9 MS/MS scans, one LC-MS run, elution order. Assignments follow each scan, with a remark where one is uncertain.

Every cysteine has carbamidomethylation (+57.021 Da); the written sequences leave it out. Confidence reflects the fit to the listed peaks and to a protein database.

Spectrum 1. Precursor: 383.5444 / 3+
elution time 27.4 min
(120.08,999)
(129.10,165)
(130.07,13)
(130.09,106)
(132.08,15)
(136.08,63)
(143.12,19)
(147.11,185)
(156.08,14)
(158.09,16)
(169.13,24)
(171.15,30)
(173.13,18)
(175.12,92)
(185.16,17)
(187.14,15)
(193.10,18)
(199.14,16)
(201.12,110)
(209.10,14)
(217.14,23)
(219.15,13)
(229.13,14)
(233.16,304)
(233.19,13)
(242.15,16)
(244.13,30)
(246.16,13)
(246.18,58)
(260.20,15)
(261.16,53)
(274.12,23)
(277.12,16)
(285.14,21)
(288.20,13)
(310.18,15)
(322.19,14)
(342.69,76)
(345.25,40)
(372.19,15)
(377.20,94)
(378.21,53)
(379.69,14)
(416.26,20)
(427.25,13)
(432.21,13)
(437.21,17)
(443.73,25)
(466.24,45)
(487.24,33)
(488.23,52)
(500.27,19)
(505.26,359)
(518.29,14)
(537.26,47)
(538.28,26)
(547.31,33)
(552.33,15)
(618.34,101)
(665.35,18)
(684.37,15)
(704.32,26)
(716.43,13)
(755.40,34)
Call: FFHGTNVVVK as its M+1 isotope [strong, 90%]
Modifications: none | Elemental formula: C55H82N14O13
Assigned peaks: {"147.11": "y1", "246.18": "y2", "345.25": "y3", "173.13": "y3²⁺", "716.43": "y7", "427.25": "y8²⁺", "432.21": "b3", "704.32": "b6", "129.10": "y1-H2O", "130.09": "y1-NH3", "372.19": "internal-GTNV", "120.08": "immonium F"}

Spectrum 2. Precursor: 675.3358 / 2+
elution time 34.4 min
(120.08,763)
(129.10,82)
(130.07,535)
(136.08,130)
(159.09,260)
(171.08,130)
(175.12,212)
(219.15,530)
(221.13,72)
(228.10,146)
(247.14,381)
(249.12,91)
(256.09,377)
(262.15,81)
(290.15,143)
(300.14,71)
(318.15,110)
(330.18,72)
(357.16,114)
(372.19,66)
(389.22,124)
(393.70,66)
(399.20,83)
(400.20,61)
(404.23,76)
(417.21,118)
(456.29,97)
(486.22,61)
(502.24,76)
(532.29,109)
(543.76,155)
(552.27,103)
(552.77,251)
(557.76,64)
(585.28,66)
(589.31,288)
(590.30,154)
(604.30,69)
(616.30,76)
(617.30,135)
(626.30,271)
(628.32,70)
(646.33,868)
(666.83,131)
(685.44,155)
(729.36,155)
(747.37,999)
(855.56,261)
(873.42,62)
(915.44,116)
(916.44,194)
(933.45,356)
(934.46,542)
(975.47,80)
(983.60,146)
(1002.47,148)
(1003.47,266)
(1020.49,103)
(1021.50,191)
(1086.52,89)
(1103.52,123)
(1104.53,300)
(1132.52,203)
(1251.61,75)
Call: VFTS(-18.01)WTGGGAAASR [moderate, 65%] or VFT(-18.01)SWTGGGAAASR [very weak, 25%]
The peaks do not settle the modification site.
Assigned peaks under the best match: {"175.12": "y1", "262.15": "y2", "404.23": "y4", "532.29": "y6", "589.31": "y7", "646.33": "y8", "747.37": "y9", "933.45": "y10", "1002.47": "y11", "1103.52": "y12", "552.27": "y12²⁺", "247.14": "b2", "417.21": "b4", "628.32": "y8-H2O", "729.36": "y9-H2O", "915.44": "y10-H2O", "330.18": "b3-H2O", "399.20": "b4-H2O", "585.28": "b5-H2O", "219.15": "a2", "389.22": "a4", "171.08": "internal-TS(-18.01)", "221.13": "internal-FT-CO", "249.12": "internal-FT", "300.14": "internal-FTS(-18.01)-H2O", "318.15": "internal-FTS(-18.01)", "357.16": "internal-TS(-18.01)W", "120.08": "immonium F", "159.09": "immonium W"}

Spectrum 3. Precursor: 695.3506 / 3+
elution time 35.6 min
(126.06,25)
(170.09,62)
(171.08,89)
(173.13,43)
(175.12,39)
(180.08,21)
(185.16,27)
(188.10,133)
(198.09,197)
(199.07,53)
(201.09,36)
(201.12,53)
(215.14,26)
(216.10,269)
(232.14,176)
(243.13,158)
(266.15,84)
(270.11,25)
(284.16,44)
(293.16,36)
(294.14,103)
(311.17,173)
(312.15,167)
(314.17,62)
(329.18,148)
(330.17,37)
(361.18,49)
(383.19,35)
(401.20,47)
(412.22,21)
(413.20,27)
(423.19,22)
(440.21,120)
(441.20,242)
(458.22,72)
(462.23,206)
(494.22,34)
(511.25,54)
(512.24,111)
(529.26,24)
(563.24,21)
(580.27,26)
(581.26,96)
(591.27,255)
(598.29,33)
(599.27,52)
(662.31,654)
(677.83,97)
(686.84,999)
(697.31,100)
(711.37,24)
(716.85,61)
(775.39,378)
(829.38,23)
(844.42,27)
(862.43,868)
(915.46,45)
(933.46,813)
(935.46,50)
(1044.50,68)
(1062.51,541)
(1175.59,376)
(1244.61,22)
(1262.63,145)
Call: unassigned

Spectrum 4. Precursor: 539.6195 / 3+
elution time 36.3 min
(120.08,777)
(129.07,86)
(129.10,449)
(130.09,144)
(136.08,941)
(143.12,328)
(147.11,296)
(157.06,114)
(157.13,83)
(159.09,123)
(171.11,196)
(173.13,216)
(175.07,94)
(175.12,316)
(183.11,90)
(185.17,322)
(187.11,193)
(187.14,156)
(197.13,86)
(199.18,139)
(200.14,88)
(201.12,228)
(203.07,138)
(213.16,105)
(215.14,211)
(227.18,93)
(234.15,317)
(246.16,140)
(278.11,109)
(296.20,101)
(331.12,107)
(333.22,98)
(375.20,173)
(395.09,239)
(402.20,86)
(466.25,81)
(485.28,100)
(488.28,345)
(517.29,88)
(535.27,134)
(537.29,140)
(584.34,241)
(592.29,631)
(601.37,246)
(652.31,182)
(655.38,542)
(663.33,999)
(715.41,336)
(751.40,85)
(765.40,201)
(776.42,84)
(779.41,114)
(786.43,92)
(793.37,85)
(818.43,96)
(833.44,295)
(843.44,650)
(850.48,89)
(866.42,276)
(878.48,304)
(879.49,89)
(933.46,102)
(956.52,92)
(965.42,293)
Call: unknown

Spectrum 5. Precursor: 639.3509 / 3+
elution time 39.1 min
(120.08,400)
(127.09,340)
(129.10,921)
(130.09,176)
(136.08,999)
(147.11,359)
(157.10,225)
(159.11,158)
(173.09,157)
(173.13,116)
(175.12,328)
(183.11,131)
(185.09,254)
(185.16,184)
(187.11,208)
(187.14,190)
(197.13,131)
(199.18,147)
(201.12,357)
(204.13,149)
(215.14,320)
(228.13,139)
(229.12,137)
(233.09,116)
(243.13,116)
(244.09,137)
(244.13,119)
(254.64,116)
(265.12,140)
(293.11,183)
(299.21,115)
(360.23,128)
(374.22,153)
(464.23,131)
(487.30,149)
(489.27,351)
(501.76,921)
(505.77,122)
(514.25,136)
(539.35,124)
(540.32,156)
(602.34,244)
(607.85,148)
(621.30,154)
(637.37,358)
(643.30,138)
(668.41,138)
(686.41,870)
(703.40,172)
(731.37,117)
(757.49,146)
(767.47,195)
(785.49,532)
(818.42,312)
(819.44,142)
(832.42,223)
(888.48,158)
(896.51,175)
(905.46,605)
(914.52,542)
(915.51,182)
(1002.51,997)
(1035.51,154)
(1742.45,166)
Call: KTITLEVEPSDTIENVK [very strong, 99%]
Modifications: none | Elemental formula: C83H142N20O31
Assigned peaks: {"147.11": "y1", "360.23": "y3", "489.27": "y4", "602.34": "y5", "703.40": "y6", "818.42": "y7", "905.46": "y8", "1002.51": "y9", "501.76": "y9²⁺", "686.41": "b6", "785.49": "b7", "914.52": "b8", "129.10": "y1-H2O", "130.09": "y1-NH3", "539.35": "b5-H2O", "668.41": "b6-H2O", "767.47": "b7-H2O", "896.51": "b8-H2O", "757.49": "a7", "157.10": "internal-PS-CO", "185.09": "internal-PS", "187.14": "internal-TI-CO", "197.13": "internal-TI-H2O", "201.12": "internal-EV-CO", "215.14": "internal-TI", "229.12": "internal-EV", "243.13": "internal-LE", "244.09": "internal-EN"}

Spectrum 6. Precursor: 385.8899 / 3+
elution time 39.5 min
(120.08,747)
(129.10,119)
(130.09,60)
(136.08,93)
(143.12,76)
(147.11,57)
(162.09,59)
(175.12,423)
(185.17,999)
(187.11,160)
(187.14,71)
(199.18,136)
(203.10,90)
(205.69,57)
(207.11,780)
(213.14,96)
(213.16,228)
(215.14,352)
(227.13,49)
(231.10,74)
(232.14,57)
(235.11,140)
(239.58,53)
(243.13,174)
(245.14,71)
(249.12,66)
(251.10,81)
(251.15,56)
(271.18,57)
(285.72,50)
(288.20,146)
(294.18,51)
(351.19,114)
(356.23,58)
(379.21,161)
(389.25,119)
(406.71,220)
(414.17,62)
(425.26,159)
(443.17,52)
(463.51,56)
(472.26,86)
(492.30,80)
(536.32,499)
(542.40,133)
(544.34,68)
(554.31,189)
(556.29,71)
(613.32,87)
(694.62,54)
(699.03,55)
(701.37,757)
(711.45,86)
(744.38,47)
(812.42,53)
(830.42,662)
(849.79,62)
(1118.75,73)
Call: LVIEFEHVR(+14.02) [weak, 55%]
Assigned peaks: {"288.20": "y2", "425.26": "y3", "213.14": "y3²⁺", "554.31": "y4", "701.37": "y5", "351.19": "y5²⁺", "830.42": "y6", "472.26": "y7²⁺", "213.16": "b2", "271.18": "y2-NH3", "406.71": "y6-H2O²⁺", "185.17": "a2", "215.14": "internal-IE-CO", "243.13": "internal-IE", "120.08": "immonium F"}

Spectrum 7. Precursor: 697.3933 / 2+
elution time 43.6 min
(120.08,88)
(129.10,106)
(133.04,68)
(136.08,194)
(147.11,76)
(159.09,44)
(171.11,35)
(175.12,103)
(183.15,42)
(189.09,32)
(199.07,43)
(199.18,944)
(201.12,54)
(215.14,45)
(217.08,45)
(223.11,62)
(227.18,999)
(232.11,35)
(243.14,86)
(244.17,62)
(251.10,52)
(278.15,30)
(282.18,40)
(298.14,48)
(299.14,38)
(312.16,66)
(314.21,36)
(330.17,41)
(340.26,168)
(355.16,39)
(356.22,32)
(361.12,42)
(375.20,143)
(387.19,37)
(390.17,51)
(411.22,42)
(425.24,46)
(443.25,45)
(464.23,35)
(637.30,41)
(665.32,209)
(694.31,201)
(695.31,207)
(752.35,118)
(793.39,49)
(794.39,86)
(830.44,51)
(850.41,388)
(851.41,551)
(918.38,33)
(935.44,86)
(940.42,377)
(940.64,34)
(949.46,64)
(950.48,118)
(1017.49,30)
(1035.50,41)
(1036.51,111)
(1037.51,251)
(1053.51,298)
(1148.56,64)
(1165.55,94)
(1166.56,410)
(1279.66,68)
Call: LLIISTSPYEEK as its M+1 isotope [very strong, 99%]
Modifications: none | Elemental formula: C64H105N13O21
Assigned peaks: {"147.11": "y1", "665.32": "y5", "752.35": "y6", "940.42": "y8", "1053.51": "y9", "1279.66": "y11", "227.18": "b2", "340.26": "b3", "129.10": "y1-H2O", "387.19": "y3-H2O", "1035.50": "y9-H2O", "199.18": "a2", "189.09": "internal-ST", "201.12": "internal-IS", "314.21": "internal-IIS", "390.17": "internal-PYE", "136.08": "immonium Y", "1036.51": "y9-H2O isotope"}

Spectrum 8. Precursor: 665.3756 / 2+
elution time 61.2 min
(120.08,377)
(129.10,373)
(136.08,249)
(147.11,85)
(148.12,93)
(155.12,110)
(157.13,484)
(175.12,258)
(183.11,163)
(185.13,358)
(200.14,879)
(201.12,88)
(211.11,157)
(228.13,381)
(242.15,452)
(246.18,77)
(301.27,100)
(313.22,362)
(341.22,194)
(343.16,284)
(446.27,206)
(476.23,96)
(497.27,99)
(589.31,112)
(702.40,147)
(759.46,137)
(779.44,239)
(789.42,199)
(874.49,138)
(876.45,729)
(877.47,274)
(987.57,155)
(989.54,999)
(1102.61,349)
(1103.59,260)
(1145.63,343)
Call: no reliable match

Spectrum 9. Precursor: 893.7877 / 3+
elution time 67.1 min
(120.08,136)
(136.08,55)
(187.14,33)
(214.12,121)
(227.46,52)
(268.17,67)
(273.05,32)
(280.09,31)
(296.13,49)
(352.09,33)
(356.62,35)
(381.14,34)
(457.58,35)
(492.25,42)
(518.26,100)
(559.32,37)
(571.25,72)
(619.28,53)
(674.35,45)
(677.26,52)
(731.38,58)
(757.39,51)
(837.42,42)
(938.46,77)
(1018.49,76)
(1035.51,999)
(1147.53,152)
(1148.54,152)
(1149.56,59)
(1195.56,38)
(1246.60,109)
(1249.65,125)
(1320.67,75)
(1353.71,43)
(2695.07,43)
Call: AAAFE(+14.02)GAVTDAEVLATLPTYDEAIAR [very weak, 35%]
Assigned peaks: {"559.32": "y5", "674.35": "y6", "837.42": "y7", "938.46": "y8", "1035.51": "y9", "518.26": "y9²⁺", "1249.65": "y11", "1320.67": "y12", "214.12": "b3", "731.38": "b8", "1018.49": "b11", "1147.53": "b12", "1246.60": "b13", "120.08": "immonium F", "136.08": "immonium Y", "1148.54": "b12 isotope"}

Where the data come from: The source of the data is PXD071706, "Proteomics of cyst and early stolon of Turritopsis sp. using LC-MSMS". The sample: organism: Turritopsis sp; material: cyst; treatment: mechanical injury. The sample was digested using trypsin. Fragmentation: HCD; instrument: LTQ Orbitrap.